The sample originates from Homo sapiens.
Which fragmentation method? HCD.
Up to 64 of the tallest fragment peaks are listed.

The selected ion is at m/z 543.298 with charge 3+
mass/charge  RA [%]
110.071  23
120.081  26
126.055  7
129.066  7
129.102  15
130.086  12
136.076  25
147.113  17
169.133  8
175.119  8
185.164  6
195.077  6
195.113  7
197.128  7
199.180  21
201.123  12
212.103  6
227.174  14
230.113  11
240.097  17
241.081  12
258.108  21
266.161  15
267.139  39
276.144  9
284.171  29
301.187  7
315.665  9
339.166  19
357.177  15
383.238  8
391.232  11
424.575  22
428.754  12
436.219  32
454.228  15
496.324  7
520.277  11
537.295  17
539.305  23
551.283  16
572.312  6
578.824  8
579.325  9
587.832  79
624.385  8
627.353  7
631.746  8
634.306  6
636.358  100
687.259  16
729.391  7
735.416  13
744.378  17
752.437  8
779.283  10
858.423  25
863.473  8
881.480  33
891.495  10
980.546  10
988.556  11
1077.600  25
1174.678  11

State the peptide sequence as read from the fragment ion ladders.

The precursor has m/z 543.298 and charge 3+, which gives a neutral mass of 1626.872 Da.

From the C-terminus, the y series, with water plus one proton (19.018) as its origin:
y1 147.113: +128.095 = K
y2 284.171: +137.058 = H
y3 383.238: +99.067 = V
y4 496.324: +113.086 = L/I
y5 624.385: +128.061 = Q
y6 752.437: +128.052 = Q
y7 881.480: +129.043 = E
y8 980.546: +99.066 = V
y9 1077.600: +97.054 = P
Subtract the last y ion from the whole peptide (MH+): 550.28 = an open gap

b ladder (N-terminus first), start = proton (1.007):
b2 258.108: +257.101 = possibly A + W, or C(+57.02) + P, or E + Q
b3 357.177: +99.069 = V
b4 454.228: +97.051 = P
b5 551.283: +97.055 = P

The steps fix [257.101]VPPPVEQQLVHK, where a mass stands for residues that they leave open. Leu and Ile weigh the same, so both are written L.

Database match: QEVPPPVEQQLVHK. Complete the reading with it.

QE accounts for the 257.101 gap (calc. 257.101).
The whole peptide comes to 1626.873 Da, against 1626.872 measured.

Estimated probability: 99%
Peaks accounted for: 110.071 [imm. H] | 129.102 [y1-18] | 130.086 [y1-17] | 147.113 [y1] | 169.133 [int. VP-28] | 195.113 [int. PP] | 197.128 [int. VP] | 230.113 [a2] | 240.097 [b2-18] | 241.081 [b2-17] | 258.108 [b2] | 266.161 [y2-18] | 284.171 [y2] | 339.166 [b3-18] | 357.177 [b3] | 383.238 [y3] | 391.232 [int. VPPP] | 424.575 [y11(3+)] | 436.219 [b4-18] | 454.228 [b4] | 496.324 [y4] | 520.277 [int. PPPVE] | 537.295 [parent-18(3+)] | 539.305 [y9(2+)] | 551.283 [b5] | 578.824 [y10-18(2+)] | 579.325 [y10-17(2+)] | 587.832 [y10(2+)] | 624.385 [y5] | 627.353 [y11-18(2+)] | 636.358 [y11(2+)] | 729.391 [b7-18] | 735.416 [y6-17] | 752.437 [y6] | 858.423 [b8-18] | 863.473 [y7-18] | 881.480 [y7] | 980.546 [y8] | 1077.600 [y9]